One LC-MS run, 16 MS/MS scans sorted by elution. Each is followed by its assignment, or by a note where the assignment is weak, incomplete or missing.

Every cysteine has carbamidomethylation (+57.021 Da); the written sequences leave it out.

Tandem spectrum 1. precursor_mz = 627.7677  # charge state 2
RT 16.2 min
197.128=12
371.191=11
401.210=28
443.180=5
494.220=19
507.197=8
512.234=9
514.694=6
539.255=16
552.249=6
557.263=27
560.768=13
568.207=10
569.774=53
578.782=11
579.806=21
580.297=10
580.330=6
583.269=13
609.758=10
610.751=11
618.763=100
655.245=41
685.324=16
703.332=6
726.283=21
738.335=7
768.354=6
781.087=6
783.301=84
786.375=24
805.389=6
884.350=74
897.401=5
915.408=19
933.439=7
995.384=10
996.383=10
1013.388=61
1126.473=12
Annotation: 401.210 is y3, 568.207 is y4, 655.245 is y5, 726.283 is y6, 783.301 is y7, 884.350 is y8, 1013.388 is y9, 507.197 is y9^2, 1126.473 is y10, 371.191 is b3, 557.263 is y5-H3PO4, 685.324 is y7-H3PO4, 786.375 is y8-H3PO4, 915.408 is y9-H3PO4, 995.384 is y9-H2O, 512.234 is b5-NH3, 583.269 is b6-NH3, 578.782 is p-H3PO4^2, 618.763 is p-H2O^2, 996.383 is y9-H2O 13C
Peptide: QLETGASS[+79.9663]PER
Match confidence: 98%
Calculated monoisotopic mass: 1253.5289 Da
Intensity explained: 72%
Precursor neutral mass: 1253.521 Da
Specificity: one end was not made by the enzyme

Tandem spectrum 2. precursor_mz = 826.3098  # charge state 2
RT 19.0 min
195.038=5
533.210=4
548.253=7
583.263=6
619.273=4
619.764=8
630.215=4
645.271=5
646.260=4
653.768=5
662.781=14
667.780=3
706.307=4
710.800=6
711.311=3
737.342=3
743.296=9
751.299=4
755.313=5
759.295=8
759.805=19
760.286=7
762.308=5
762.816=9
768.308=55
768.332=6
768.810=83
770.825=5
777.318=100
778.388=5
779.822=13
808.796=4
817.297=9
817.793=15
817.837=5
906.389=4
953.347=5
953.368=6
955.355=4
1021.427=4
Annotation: no assignments
Peptide: none found
Precursor neutral mass: 1650.605 Da

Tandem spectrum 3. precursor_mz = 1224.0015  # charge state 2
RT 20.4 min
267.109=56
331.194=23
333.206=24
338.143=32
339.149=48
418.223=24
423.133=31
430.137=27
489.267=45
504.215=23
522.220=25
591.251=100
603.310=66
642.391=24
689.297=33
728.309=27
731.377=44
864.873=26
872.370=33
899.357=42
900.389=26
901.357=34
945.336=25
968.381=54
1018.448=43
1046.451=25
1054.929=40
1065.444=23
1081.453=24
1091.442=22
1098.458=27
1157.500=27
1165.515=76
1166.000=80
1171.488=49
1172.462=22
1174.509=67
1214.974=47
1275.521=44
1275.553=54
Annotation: 331.194 is y3, 418.223 is y4, 489.267 is y5, 603.310 is y6, 731.377 is y7, 1018.448 is y10, 1275.521 is y12, 1054.929 is y20^2, 267.109 is b2, 338.143 is b3, 899.357 is b8, 1171.488 is b11, 1081.453 is y21-H2O^2, 504.215 is b5-H2O, 591.251 is b6-H3PO4, 968.381 is b9-H2O, 1174.509 is p-H3PO4^2, 1214.974 is p-NH3^2, 430.137 is internal PCGD
Peptide: HEAPSS[+79.9663]PISGQPCGDDQNASPSK picked at isotope +1
Match confidence: 65%
Next best: HEAPS[+79.9663]SPISGQPCGDDQNASPSK picked at isotope +1 30%
Precursor neutral mass: 2445.988 Da (M+1 peak)

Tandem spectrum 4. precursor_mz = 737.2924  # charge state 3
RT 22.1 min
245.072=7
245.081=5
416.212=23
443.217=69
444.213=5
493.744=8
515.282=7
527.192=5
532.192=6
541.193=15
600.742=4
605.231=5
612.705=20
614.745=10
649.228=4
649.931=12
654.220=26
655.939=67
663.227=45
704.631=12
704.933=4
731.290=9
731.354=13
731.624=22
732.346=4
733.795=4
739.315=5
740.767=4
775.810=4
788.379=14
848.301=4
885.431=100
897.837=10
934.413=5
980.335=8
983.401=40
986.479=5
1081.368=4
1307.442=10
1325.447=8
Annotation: 416.212 is y4, 515.282 is y5, 731.354 is y7, 788.379 is y8, 885.431 is y9, 443.217 is y9^2, 986.479 is y10, 493.744 is y10^2, 983.401 is y18^2, 655.939 is y18^3, 245.081 is b2, 980.335 is b8, 612.705 is b10^2, 1325.447 is b11, 663.227 is b11^2, 848.301 is b15^2, 897.837 is b16^2, 934.413 is y18-H3PO4^2, 1307.442 is b11-H2O, 654.220 is b11-H2O^2, 704.631 is p-H3PO4^3, 731.290 is p-H2O^3, 731.624 is p-NH3^3
Peptide: DEPEERS[+79.9663]GDETPGSEVPGDK
Match confidence: 90%
Calculated monoisotopic mass: 2208.8696 Da
Intensity explained: 84%
Precursor neutral mass: 2208.855 Da
Specificity: one end was not made by the enzyme

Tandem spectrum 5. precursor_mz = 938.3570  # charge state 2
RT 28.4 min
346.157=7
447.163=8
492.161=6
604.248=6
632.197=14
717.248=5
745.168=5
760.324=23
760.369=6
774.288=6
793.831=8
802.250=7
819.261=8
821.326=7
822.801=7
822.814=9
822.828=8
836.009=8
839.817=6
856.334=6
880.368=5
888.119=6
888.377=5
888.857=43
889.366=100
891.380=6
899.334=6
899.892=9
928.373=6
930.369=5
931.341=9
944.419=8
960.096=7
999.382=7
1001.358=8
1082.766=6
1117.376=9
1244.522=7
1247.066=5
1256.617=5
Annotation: 888.857 is p-H3PO4^2, 889.366 is p-H3PO4^2 13C
Peptide: RQPSSSSEDS[+79.9663]DEEWR picked at isotope +1
Match confidence: 20%
Next best: RQPSSSS[+79.9663]EDSDEEWR picked at isotope +1 10%; RQPSSS[+79.9663]SEDSDEEWR picked at isotope +1 10%; RQPS[+79.9663]SSSEDSDEEWR picked at isotope +1 10%
Precursor neutral mass: 1874.699 Da (M+1 peak)

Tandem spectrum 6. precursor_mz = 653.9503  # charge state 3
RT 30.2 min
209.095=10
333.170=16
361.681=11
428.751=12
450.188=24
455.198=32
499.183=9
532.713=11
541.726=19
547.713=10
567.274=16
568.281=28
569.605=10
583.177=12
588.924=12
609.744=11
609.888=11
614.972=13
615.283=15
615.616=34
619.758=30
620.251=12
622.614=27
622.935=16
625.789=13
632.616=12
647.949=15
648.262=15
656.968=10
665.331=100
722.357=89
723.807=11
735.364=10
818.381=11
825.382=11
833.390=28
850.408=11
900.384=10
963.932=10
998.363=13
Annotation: 455.198 is y4, 568.281 is y5, 665.331 is y6, 333.170 is y6^2, 722.357 is y7, 361.681 is y7^2, 850.408 is y8, 499.183 is b9^2, 619.758 is b11^2, 648.262 is b12^2, 833.390 is y8-NH3, 450.188 is b9-H3PO4^2, 647.949 is p-H2O^3
Peptide: GSIDREDGS[+79.9663]LQGPIGNQH
Match confidence: 55%
Next best: GS[+79.9663]IDREDGSLQGPIGNQH 35%
Precursor neutral mass: 1958.829 Da

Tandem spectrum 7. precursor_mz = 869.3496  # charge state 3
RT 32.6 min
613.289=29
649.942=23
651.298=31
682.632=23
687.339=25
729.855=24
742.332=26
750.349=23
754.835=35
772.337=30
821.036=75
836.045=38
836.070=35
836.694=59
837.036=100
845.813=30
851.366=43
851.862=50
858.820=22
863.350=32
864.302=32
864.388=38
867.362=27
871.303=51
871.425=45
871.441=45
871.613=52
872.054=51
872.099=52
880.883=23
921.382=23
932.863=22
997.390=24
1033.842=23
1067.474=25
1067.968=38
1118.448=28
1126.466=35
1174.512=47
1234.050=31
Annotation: 613.289 is y5, 742.332 is y6, 932.863 is b16^2, 997.390 is b17^2, 1118.448 is b19^2, 754.835 is b14-H3PO4^2, 836.694 is p-H3PO4^3, 863.350 is p-H2O^3, 837.036 is p-H3PO4^3 13C
Peptide: TRDDGDEEGLLT[+79.9663]HSEEELEHSQ
Match confidence: 25%
Next best: TRDDGDEEGLLTHS[+79.9663]EEELEHSQ 25%; T[+79.9663]RDDGDEEGLLTHSEEELEHSQ 5%
Precursor neutral mass: 2605.027 Da

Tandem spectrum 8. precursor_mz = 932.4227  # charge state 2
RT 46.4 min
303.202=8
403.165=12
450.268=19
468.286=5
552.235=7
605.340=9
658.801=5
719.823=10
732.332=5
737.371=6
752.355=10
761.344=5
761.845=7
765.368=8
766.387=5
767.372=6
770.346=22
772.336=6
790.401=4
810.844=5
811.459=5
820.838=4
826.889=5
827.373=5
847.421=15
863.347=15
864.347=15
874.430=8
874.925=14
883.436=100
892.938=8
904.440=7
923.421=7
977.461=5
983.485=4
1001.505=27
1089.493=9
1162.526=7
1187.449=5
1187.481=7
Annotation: 303.202 is y3, 450.268 is y4, 790.401 is y8, 847.421 is y9, 904.440 is y10, 1001.505 is y11, 863.347 is b7, 983.485 is y11-H2O, 719.823 is y15-H3PO4^2, 770.346 is y16-H3PO4^2, 810.844 is y16-NH3^2, 826.889 is y17-H3PO4^2, 468.286 is b5-H3PO4, 605.340 is b6-H3PO4, 765.368 is b7-H3PO4, 658.801 is b14-H3PO4^2, 732.332 is b15-H3PO4^2, 772.336 is b15-H2O^2, 883.436 is p-H3PO4^2, 923.421 is p-H2O^2, 864.347 is b7 13C
Peptide: ILTAS[+79.9663]HCPGGPGGEFGVK
Match confidence: 95%
Calculated monoisotopic mass: 1862.8386 Da
Intensity explained: 69%
Precursor neutral mass: 1862.831 Da
Specificity: one end was not made by the enzyme

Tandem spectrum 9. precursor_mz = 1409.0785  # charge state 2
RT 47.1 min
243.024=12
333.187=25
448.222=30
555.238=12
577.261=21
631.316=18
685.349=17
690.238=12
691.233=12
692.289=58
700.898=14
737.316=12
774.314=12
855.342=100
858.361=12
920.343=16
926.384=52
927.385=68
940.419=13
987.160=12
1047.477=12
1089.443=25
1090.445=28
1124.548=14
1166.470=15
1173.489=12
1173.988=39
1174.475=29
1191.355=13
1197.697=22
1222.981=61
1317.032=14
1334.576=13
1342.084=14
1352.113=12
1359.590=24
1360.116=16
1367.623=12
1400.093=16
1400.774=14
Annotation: 333.187 is y3, 448.222 is y4, 577.261 is y5, 692.289 is y6, 855.342 is y7, 926.384 is y8, 1089.443 is y9, 685.349 is b7, 1173.489 is y20-H3PO4^2, 1124.548 is b11-H3PO4, 1367.623 is b13-H3PO4, 1359.590 is p-H3PO4^2, 1400.093 is p-NH3^2, 927.385 is y8 13C, 1090.445 is y9 13C, 1173.988 is y20-H3PO4^2 13C
Peptide: LATSPSQS[+79.9663]ELQQDDFYAYDEDGTR picked at isotope +1
Match confidence: 60%
Next best: LATSPS[+79.9663]QSELQQDDFYAYDEDGTR picked at isotope +1 15%; LATS[+79.9663]PSQSELQQDDFYAYDEDGTR picked at isotope +1 5%
Precursor neutral mass: 2816.142 Da (M+1 peak)

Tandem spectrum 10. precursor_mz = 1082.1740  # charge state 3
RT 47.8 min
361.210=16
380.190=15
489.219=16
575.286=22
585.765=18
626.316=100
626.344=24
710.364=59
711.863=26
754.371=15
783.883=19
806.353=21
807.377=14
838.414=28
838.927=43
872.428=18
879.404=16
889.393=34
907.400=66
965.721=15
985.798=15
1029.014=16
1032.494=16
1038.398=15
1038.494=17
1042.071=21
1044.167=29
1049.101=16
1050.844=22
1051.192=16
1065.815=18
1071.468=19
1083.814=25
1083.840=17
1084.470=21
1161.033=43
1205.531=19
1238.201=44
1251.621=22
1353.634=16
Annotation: 872.428 is b10, 838.927 is b19^2, 1205.531 is b28-NH3^2
Peptide: PPPGPGPGNTTRFGSGAAGGSGSSSSNSSGDALVTR
Match confidence: 40%
Precursor neutral mass: 3243.500 Da

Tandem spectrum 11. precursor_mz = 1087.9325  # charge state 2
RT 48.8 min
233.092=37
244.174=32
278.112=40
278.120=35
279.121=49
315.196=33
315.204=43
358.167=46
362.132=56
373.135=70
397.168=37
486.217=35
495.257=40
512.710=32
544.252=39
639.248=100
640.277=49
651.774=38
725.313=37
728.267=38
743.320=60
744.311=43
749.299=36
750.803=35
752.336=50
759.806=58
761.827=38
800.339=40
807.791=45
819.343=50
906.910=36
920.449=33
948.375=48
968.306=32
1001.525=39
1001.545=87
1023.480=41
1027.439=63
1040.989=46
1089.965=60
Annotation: 278.120 is y2, 639.248 is y5, 373.135 is b4, 486.217 is b5, 743.320 is b8, 800.339 is b9, 725.313 is b8-H2O, 1027.439 is b12-H3PO4
Peptide: DGAELGEAGGS[+79.9663]TPNTVTMEMQ
Match confidence: 45%
Next best: DGAELGEAGGST[+79.9663]PNTVTMEMQ 40%
Precursor neutral mass: 2173.850 Da

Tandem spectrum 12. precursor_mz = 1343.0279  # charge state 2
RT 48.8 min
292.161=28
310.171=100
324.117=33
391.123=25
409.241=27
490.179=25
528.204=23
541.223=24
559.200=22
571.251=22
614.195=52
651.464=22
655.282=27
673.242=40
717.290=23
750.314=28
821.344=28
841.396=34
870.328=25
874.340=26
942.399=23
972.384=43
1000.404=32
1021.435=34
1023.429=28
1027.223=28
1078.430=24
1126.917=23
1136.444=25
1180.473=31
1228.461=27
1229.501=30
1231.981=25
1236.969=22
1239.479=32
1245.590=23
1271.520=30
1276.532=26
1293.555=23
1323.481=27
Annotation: 310.171 is y2, 409.241 is y3, 942.399 is y8, 1228.461 is y22^2, 972.384 is b8, 292.161 is y2-H2O, 750.314 is y15-H3PO4^2, 1126.917 is y21-NH3^2, 1236.969 is y23-H3PO4^2, 528.204 is internal DWPE
Peptide: LDWPEDSEDSLSS[+79.9663]GGSDSDESVYK picked at isotope +1
Match confidence: 20%
Next best: LDWPEDSEDSLSSGGS[+79.9663]DSDESVYK picked at isotope +1 20%; LDWPEDSEDSLS[+79.9663]SGGSDSDESVYK picked at isotope +1 15%; LDWPEDSEDSLSSGGSDS[+79.9663]DESVYK picked at isotope +1 10%
Precursor neutral mass: 2684.041 Da (M+1 peak)

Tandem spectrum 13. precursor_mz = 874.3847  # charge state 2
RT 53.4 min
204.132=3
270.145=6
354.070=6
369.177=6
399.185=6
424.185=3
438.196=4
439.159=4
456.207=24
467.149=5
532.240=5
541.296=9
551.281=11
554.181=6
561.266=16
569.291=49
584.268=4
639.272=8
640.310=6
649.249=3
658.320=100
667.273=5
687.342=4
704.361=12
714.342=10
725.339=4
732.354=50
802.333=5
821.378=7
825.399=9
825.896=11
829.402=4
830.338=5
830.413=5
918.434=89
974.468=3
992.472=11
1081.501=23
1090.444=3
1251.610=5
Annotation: 204.132 is y2, 561.266 is y5, 658.320 is y6, 821.378 is y7, 918.434 is y8, 1081.501 is y9, 1251.610 is y11, 554.181 is b5, 667.273 is b6, 830.338 is b7, 1090.444 is b9, 640.310 is y6-H2O, 532.240 is y9-H2O^2, 725.339 is y13-H3PO4^2, 270.145 is b3-H3PO4, 399.185 is b4-H3PO4, 456.207 is b5-H3PO4, 569.291 is b6-H3PO4, 649.249 is b6-H2O, 732.354 is b7-H3PO4, 829.402 is b8-H3PO4, 992.472 is b9-H3PO4, 639.272 is a6, 802.333 is a7, 825.399 is p-H3PO4^2, 354.070 is internal S[+79.9663]EG, 424.185 is internal YPY, 467.149 is internal LS[+79.9663]EG, 584.268 is internal PYPPE, 825.896 is p-H3PO4^2 13C
Peptide: SLS[+79.9663]EGLYPYPPEMGK
Match confidence: 60%
Next best: S[+79.9663]LSEGLYPYPPEMGK 40%
Precursor neutral mass: 1746.755 Da

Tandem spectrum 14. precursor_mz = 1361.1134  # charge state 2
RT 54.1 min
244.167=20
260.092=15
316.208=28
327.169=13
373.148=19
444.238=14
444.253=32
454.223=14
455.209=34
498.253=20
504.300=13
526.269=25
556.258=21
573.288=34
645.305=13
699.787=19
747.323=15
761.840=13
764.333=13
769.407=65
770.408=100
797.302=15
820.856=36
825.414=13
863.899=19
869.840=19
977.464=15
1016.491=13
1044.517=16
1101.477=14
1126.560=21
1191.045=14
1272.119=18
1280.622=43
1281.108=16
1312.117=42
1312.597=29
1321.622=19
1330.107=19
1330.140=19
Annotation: 244.167 is y2, 444.238 is y4, 573.288 is y5, 769.407 is y7, 1044.517 is y18^2, 869.840 is b14^2, 556.258 is y5-NH3, 373.148 is b4-H3PO4, 747.323 is b13-H3PO4^2, 820.856 is b14-H3PO4^2, 1312.117 is p-H3PO4^2
Peptide: M[+15.9949]VGS[+79.9663]YGPRPEEYEFLTPVEEAPK
Match confidence: 70%
Precursor neutral mass: 2720.212 Da

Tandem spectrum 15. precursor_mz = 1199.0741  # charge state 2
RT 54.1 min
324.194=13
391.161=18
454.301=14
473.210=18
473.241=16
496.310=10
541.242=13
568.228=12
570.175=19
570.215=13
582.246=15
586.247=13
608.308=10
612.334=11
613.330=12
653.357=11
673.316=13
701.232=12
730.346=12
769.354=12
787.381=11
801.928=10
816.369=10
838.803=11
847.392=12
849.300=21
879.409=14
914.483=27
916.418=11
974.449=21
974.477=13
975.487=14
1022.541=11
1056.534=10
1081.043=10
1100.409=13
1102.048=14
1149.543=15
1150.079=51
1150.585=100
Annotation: 473.241 is y5, 730.346 is y7, 974.477 is y9, 1056.534 is y20-H3PO4^2, 586.247 is b6-H2O, 975.487 is y9 13C
Peptide: SVSTDNLSPS[+79.9663]LLKPFQEGPSGR picked at isotope +1
Match confidence: 25%
Next best: SVSTDNLS[+79.9663]PSLLKPFQEGPSGR picked at isotope +1 15%; S[+79.9663]VSTDNLSPSLLKPFQEGPSGR picked at isotope +1 10%; SVS[+79.9663]TDNLSPSLLKPFQEGPSGR picked at isotope +1 10%
Precursor neutral mass: 2396.134 Da (M+1 peak)

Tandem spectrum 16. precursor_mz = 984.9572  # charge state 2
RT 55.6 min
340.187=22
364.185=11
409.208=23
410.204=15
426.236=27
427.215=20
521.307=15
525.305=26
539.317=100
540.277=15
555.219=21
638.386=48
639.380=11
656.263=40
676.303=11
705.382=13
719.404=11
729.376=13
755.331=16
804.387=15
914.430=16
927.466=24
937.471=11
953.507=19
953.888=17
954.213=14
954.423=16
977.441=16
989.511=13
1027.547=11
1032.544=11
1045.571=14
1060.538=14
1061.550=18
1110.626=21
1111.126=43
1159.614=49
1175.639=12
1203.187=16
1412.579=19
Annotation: 555.219 is y5, 656.263 is y6, 755.331 is y7, 954.423 is y9, 340.187 is b3, 427.215 is b4, 914.430 is b8, 1412.579 is y13-NH3, 409.208 is b4-H2O
Peptide: PEISIQDMTAQVTSPS[+79.9663]GK
Match confidence: 50%
Next best: PEISIQDMTAQVTS[+79.9663]PSGK 30%
Precursor neutral mass: 1967.900 Da

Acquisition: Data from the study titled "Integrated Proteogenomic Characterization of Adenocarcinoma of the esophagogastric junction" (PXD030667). Organism(s): Homo sapiens. Tissue ground in liquid nitrogen, Triton X-100 lysis, TCA precipitation, trypsin digestion; IMAC phosphopeptide enrichment for phosphoproteome; nanoElute nanoLC on 25 cm C18 column, timsTOF Pro in PASEF mode. The digesting enzyme was trypsin.